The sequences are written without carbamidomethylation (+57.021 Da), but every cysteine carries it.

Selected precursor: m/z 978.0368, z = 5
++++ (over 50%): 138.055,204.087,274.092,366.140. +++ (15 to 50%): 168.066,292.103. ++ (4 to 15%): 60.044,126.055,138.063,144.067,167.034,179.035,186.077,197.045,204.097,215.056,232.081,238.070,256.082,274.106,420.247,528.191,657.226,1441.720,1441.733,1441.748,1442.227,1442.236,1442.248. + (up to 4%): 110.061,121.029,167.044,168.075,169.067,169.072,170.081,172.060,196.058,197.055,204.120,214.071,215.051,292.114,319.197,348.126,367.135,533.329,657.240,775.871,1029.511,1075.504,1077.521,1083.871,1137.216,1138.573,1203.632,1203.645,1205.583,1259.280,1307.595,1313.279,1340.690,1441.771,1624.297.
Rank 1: unidentified
Neutral mass: 4885.148 Da

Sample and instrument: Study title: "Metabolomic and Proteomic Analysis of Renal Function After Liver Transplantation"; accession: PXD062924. Species sampled: Homo sapiens. Serum digested with EasyPep kit; pooled serum depleted of HSA/immunoglobulin; reversed-phase AdvanceBio peptide mapping column, 0.1% formic acid/acetonitrile 51 min gradient; Agilent Q-TOF 6546, positive ESI, iterative MS/MS on pooled sample. Digestion was done with trypsin. The fragmentation method was CID.